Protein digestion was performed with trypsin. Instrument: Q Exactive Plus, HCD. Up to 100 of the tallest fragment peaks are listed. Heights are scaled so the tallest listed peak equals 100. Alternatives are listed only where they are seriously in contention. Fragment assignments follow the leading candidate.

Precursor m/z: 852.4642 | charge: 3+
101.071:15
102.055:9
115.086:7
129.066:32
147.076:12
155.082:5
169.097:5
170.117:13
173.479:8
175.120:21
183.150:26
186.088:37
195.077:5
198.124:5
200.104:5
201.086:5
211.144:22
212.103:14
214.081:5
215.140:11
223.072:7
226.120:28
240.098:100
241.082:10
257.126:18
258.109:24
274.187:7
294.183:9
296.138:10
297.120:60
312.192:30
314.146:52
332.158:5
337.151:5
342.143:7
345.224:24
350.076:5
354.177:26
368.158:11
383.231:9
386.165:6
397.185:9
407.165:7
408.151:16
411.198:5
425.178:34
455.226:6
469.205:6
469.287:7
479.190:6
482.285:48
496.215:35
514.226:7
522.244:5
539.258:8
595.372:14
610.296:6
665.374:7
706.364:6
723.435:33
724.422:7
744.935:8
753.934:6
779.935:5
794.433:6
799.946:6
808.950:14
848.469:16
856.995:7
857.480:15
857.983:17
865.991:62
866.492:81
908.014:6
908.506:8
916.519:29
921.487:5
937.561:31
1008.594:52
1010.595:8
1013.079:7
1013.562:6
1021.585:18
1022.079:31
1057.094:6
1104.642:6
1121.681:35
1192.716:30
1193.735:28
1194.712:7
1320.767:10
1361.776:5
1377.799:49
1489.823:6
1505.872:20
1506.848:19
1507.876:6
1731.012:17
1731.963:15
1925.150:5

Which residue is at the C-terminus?
Arginine, i.e. R.

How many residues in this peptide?
Peptide length = 23 residues.

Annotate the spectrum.
- 175.120: y1
- 274.187: y2
- 345.224: y3
- 482.285: y4
- 595.372: y5
- 723.435: y6
- 937.561: y7
- 469.287: y7²⁺
- 1008.594: y8
- 1121.681: y9
- 1192.716: y10
- 1320.767: y11
- 1377.799: y12
- 1505.872: y13
- 865.991: y15²⁺
- 916.519: y16²⁺
- 1021.585: y18²⁺
- 1057.094: y19²⁺
- 258.109: b2
- 514.226: b5
- 1104.642: y9-NH3
- 808.950: y14-NH3²⁺
- 857.480: y15-NH3²⁺
- 908.014: y16-NH3²⁺
- 1013.079: y18-NH3²⁺
- 240.098: b2-H2O
- 241.082: b2-NH3
- 297.120: b3-H2O
- 425.178: b4-H2O
- 496.215: b5-H2O
- 706.364: b7-H2O
- 102.055: a1
- 169.097: AP internal
- 183.150: PI-CO internal
- 186.088: QG internal
- 198.124: PQ-CO internal
- 200.104: QA internal
- 211.144: PI internal
- 215.140: IT internal
- 226.120: PQ internal
- 257.126: QQ internal
- 294.183: PIT-H2O internal
- 312.192: PIT internal
- 314.146: QGQ internal
- 354.177: PQQ internal
- 383.231: APIT internal
- 411.198: PQQG internal
- 455.226: TPQQ internal
- 539.258: PQQGQ internal
- 610.296: PQQGQA internal
- 101.071: Q immonium
- 857.983: y15-NH3²⁺+i
- 866.492: y15²⁺+i
- 1022.079: y18²⁺+i

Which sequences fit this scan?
{"EQGQAPITPQQGQALAK[+86.0368]QIHAVR": "probable"}

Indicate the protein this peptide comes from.
Rho-related GTP-binding protein RhoG (Rhog, P84096), residues 131 to 153.

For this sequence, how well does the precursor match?
Against the calculated m/z of 852.4611, the error is +3.6 ppm.

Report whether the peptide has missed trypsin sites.
Zero missed sites.